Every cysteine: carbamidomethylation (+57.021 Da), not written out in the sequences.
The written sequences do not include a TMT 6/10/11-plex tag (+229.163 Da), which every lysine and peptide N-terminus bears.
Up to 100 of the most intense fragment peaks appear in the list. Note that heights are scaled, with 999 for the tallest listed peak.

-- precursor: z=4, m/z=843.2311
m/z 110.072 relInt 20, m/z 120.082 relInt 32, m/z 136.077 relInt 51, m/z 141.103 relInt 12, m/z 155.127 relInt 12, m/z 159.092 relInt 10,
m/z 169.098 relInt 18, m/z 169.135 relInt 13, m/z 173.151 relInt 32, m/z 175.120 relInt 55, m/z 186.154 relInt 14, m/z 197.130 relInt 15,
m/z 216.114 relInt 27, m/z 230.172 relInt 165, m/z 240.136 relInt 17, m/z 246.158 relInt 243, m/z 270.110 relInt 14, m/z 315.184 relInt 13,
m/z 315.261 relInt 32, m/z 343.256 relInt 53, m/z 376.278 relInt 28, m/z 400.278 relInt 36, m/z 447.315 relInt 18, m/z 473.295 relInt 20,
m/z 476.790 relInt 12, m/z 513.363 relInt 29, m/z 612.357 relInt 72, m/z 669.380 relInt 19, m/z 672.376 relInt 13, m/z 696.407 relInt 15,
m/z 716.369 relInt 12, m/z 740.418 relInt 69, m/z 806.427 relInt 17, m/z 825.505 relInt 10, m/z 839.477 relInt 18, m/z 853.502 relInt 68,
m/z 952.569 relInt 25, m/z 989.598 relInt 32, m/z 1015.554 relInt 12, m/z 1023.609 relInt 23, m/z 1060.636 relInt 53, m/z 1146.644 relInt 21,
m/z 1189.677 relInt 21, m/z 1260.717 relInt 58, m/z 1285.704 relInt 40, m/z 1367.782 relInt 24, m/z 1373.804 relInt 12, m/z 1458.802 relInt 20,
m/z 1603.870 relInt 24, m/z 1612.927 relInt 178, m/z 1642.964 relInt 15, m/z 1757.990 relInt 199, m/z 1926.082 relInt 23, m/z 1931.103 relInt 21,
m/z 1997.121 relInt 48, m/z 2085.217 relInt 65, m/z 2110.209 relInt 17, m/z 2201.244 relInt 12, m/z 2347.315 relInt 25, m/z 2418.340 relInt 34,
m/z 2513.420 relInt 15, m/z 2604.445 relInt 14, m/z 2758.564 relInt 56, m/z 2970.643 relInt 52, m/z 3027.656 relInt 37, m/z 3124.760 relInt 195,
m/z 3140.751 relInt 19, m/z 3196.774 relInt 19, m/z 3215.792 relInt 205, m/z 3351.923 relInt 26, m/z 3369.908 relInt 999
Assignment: LGPDGALVAFDKDPAAIAEAGTIKDAR
ID confidence: 0.99
Modifications: only the fixed ones; Formula: C142[13C]12H252N35[15N]3O45; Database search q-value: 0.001; From protein: Ribosomal RNA small subunit methyltransferase H (rsmH, Q0K6L6); Residues: 52-78; Taxon: Cupriavidus necator; Order not fixed by the main ion series: P3-D4, F10-D11, P14-A15, G21-D25
Identified fragments: precursor 3369.908, y2 246.158, b13 1757.990, b25 3124.760, y14 1612.927, whole tag 230.172, b4 612.357, b6 740.418, b7 853.502, y16 2085.217, y10 1260.717, y23 2758.564, y1 175.120, b1 343.256, y8 1060.636, y25 2970.643, b16 1997.121, b11 1285.704, y26 3027.656, b2 400.278, y19 2418.340, y7 989.598, Imm-F 120.082, a1 315.261, y18 2347.315, b8 952.569, b9 1023.609, b15 1926.082, b19-18^2+ 1146.644, y9 1189.677, int DK 473.295, b5 669.380, int PA 169.098, int PAA 240.136, b17 2110.209, b12 1642.964, int GPD 270.110, y11 1373.804, int PA-28 141.103, a7 825.505

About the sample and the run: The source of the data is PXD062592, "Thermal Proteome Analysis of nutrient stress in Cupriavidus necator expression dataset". The biological source of the sample is Cupriavidus necator H16. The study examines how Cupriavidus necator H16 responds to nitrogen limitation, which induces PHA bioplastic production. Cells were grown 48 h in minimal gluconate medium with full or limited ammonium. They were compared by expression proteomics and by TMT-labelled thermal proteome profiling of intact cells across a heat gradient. Experimental condition: strain: H16; material: cells. Proteins were digested with trypsin. Mass spectrometer: Q Exactive. Processing: isotope clusters collapsed and converted to charge 1; other peaks left as measured.